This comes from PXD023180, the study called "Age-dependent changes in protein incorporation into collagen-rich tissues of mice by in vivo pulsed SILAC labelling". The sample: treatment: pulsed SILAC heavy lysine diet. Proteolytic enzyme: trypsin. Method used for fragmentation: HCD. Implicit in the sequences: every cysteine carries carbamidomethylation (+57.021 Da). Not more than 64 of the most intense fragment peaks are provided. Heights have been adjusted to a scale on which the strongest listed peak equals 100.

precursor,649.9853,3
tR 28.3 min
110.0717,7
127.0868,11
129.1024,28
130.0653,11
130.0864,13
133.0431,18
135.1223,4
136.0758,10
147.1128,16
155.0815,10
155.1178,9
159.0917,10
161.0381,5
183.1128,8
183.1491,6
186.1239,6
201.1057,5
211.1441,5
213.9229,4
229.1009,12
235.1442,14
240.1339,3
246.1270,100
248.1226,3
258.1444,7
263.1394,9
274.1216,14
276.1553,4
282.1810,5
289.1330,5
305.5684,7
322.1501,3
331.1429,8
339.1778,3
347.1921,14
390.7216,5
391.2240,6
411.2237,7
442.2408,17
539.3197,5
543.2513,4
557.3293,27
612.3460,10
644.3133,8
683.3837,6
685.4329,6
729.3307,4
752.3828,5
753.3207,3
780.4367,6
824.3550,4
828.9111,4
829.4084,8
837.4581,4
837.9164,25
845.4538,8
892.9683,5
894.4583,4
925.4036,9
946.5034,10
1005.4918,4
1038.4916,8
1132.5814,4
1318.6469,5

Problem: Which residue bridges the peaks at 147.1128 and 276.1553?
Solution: It works out to 129.0425, which fits glutamate (E) (residue mass 129.0426).

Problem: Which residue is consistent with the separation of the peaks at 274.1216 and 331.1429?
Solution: For a gap of 57.0213, the match is glycine (G), with residue mass 57.0215.

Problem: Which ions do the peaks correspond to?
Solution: 246.13 -> a2, 129.10 -> y1-H2O, 557.33 -> y5, 837.92 -> y15²⁺, 133.04 -> a1, 147.11 -> y1, 347.19 -> y3, 274.12 -> b2, 130.09 -> y1-NH3, 946.50 -> y8, 159.09 -> immonium W, 644.31 -> p-NH3³⁺, 845.45 -> y7, 331.14 -> b3, 829.41 -> y15-NH3²⁺, 411.22 -> int PIAE, 258.14 -> y2-H2O, 183.15 -> int PI-CO, 186.12 -> int GK, 752.38 -> y13²⁺, 1318.65 -> y11, 539.32 -> y5-H2O, 289.13 -> int CK, 282.18 -> int PIA, 211.14 -> int PI, 1132.58 -> y9, 276.16 -> y2, 894.46 -> y16²⁺, 828.91 -> y15-H2O²⁺

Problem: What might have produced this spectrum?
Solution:
* CLGNGKGEWTCKPIAEK (confidence 0.99)